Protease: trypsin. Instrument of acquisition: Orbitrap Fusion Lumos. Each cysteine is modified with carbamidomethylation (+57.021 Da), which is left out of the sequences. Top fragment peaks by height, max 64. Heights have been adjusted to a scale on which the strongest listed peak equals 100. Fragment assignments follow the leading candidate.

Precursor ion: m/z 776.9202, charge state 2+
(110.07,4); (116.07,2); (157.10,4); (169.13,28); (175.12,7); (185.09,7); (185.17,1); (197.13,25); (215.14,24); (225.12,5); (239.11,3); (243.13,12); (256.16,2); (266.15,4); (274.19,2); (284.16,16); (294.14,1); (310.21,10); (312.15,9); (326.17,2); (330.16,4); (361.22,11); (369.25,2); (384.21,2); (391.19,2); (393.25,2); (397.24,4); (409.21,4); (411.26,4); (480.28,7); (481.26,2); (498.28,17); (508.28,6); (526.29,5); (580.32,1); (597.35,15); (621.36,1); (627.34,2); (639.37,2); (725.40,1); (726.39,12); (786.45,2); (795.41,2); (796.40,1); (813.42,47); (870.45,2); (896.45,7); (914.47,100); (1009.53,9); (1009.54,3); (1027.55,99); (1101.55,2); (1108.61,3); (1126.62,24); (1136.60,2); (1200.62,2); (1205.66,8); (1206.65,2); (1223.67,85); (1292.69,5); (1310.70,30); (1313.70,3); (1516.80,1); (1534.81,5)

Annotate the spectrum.
175.12 [y1 +R] | 274.19 [y2 +V] | 361.22 [y3 +S] | 498.28 [y4 +H] | 597.35 [y5 +V] | 726.39 [y6 +E] | 813.42 [y7 +S] | 914.47 [y8 +T] | 1027.55 [y9 +L] | 1126.62 [y10 +V] | 1223.67 [y11 +P] | 1310.70 [y12 +S] | 243.13 [b2 +EL] | 330.16 [b3 +S] | 526.29 [b5 +PV] | 639.37 [b6 +L] | 580.32 [y5-NH3] | 795.41 [y7-H2O] | 796.40 [y7-NH3] | 1009.54 [y9-H2O] | 1108.61 [y10-H2O] | 1205.66 [y11-H2O] | 1206.65 [y11-NH3] | 1292.69 [y12-H2O] | 225.12 [b2-H2O] | 312.15 [b3-H2O] | 409.21 [b4-H2O] | 508.28 [b5-H2O] | 621.36 [b6-H2O] | 215.14 [a2] | 157.10 [SP-CO internal] | 169.13 [PV-CO internal] | 185.09 [SP internal] | 197.13 [PV internal] | 266.15 [SPV-H2O internal] | 284.16 [SPV internal] | 310.21 [PVL internal] | 397.24 [LSPV internal] | 411.26 [PVLT internal] | 627.34 [PVLTSE internal] | 110.07 [H immonium]

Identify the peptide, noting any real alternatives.
ELSPVLTSEVHSVR (99%)

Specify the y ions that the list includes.
y1, y2, y3, y4, y5, y6, y7, y8, y9, y10, y11 and y12.

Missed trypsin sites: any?
The peptide contains none.